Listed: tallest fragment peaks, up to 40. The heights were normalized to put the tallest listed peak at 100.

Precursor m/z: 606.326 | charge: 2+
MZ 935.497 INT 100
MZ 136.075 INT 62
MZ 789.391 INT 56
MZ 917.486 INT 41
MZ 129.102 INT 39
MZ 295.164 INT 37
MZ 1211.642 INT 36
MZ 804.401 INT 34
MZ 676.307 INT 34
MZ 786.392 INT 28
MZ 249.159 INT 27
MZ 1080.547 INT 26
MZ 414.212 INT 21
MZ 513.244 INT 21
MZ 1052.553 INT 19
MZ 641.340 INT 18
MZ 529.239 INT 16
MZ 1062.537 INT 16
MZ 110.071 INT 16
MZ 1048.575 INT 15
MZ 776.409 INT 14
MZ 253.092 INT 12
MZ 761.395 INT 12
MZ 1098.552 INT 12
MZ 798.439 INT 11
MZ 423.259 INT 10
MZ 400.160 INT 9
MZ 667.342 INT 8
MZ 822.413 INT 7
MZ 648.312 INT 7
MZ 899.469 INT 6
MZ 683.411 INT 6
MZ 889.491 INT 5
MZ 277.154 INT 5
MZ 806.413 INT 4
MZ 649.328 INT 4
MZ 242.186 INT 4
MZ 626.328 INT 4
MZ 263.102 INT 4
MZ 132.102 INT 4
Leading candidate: YLHDFLKYL, 99%
Mods: none
Formula: C61H86N12O14
Monoisotopic mass: 1210.6386 Da
Order not shown by the fragments: none
Peak annotations: y1 at 132.102 | y2 at 295.164 | y3 at 423.259 | y5 at 683.411 | y6 at 798.439 | y7 at 935.497 | y8 at 1048.575 | b2 at 277.154 | b3 at 414.212 | b4 at 529.239 | b5 at 676.307 | b6 at 789.391 | b7 at 917.486 | b8 at 1080.547 | b7-H2O at 899.469 | b8-H2O at 1062.537 | a2 at 249.159 | a5 at 648.312 | a6 at 761.395 | a7 at 889.491 | a8 at 1052.553 | precursor at 1211.642 | int. LK at 242.186 | int. HD at 253.092 | int. DF at 263.102 | int. HDF at 400.160 | int. LHDF at 513.244 | H immonium at 110.071 | Y immonium at 136.075

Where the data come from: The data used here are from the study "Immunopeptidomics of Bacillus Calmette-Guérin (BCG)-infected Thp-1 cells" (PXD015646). Conditions of this sample: organism: Homo sapiens infected with Mycobacterium bovis BCG; strain: THP-1; material: macrophage-like cells (PMA-differentiated); treatment: infection with BCG-GFP; extract: HLA class I-bound peptides (W6/32 immunoprecipitation); fraction: pooled even HPLC fractions. Undigested sample; no protease applied. What were the spectra measured on? Orbitrap Fusion Lumos.